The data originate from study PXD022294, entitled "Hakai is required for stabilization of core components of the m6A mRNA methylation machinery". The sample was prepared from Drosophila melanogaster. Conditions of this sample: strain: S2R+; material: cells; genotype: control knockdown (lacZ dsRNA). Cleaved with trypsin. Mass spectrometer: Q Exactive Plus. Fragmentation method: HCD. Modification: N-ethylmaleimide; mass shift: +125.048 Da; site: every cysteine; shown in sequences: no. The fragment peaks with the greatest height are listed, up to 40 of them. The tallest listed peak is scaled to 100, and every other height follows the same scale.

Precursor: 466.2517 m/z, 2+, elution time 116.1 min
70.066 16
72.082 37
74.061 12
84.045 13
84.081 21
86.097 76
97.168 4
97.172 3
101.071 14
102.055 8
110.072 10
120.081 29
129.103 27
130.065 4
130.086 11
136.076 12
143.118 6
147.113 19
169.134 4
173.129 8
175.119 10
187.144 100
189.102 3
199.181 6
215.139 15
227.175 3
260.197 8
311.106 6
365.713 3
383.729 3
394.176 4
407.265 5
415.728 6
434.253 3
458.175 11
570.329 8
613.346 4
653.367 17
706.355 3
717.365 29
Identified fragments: y1 +K = 147.11 | y2 +L = 260.20 | y3 +F = 407.27 | y4 +Y = 570.33 | y5 +M(ox) = 717.37 | y6 2+ +I = 415.73 | b2 +TI = 215.14 | y1-H2O = 129.10 | y1-NH3 = 130.09 | y5-CH4SO = 653.37 | y6-CH4SO 2+ = 383.73 | a1 = 74.06 | a2 = 187.14 | p-CH4SO 2+ = 434.25 | M(ox)Y internal = 311.11 | M(ox)YF internal = 458.18 | K-NH3 immonium = 84.08 | L/I immonium = 86.10 | F immonium = 120.08 | Y immonium = 136.08
Candidates:
- TIM(ox)YFLK (confidence 0.99)
Formula: C45H70N8O11S | Monoisotopic mass: 930.4885 Da | Share of listed intensity explained: 72% | Backbone bonds with an ion: 6 of 6 | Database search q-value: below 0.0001 | Observed mass: 930.489 Da | Residues the ladder does not order: none